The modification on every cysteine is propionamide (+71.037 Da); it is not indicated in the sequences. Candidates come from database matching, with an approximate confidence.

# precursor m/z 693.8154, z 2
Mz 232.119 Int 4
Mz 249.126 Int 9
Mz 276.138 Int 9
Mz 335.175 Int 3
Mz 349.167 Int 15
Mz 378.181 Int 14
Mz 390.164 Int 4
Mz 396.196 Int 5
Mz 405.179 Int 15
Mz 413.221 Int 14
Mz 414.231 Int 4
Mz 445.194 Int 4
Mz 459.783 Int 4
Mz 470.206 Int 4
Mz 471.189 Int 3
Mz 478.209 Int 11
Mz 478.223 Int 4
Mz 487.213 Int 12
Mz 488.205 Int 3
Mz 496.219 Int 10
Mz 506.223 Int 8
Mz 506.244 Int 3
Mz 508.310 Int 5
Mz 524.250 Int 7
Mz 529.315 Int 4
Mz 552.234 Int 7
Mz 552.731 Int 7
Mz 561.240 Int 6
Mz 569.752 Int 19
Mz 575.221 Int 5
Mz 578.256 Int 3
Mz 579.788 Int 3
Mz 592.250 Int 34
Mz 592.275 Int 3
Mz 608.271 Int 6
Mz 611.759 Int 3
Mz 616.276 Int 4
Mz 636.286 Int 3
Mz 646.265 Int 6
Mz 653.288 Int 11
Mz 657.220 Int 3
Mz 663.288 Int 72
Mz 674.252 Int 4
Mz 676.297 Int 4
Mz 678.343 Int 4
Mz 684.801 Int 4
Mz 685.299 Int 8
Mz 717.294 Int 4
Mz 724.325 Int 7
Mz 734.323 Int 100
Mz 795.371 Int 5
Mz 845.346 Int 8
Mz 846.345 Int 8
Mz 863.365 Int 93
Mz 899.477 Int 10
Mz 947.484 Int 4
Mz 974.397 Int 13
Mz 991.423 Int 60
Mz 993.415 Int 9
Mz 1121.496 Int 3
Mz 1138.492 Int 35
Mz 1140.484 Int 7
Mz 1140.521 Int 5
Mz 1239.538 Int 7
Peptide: FTFQEAANECR 99%
Modified residues: only the fixed ones | Calculated mass: 1385.6034 Da | Error: +9.3 ppm | Explained intensity: 79% | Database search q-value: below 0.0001 | Protein match: Aggrecan core protein (ACAN, P16112) | Position in protein: 264-274 | Taxon: Homo sapiens | Observed mass: 1385.616 Da | Stretches of unproven order: C10-R11
Fragment matches:
349.167	y2
478.209	y3
592.250	y4
663.288	y5
734.323	y6
863.365	y7
991.423	y8
496.219	y8^2
1138.492	y9
569.752	y9^2
1239.538	y10
249.126	b2
396.196	b3
524.250	b4
653.288	b5
724.325	b6
795.371	b7
575.221	y4-NH3
646.265	y5-NH3
717.294	y6-NH3
845.346	y7-H2O
846.345	y7-NH3
974.397	y8-NH3
487.213	y8-H2O^2
561.240	y9-NH3^2
611.759	y10-NH3^2
378.181	b3-H2O
506.244	b4-H2O
684.801	parent-H2O^2
685.299	parent-NH3^2
405.179	internal-FQE
506.223	internal-TFQE

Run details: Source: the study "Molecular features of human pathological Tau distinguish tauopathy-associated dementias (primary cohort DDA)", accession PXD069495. Material from Homo sapiens was analysed. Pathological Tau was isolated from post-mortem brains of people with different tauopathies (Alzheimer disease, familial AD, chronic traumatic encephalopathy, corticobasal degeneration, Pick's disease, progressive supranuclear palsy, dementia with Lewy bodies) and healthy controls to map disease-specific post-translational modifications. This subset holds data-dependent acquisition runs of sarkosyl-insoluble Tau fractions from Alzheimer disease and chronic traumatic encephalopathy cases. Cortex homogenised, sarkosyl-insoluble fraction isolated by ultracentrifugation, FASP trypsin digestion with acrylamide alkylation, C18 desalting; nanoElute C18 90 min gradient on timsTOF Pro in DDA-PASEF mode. Recorded for this sample: material: cerebral cortex; clinical group: chronic traumatic encephalopathy; extract: sarkosyl-insoluble fraction. Digestion was done with trypsin. Measurements were performed with timsTOF Pro as the instrument.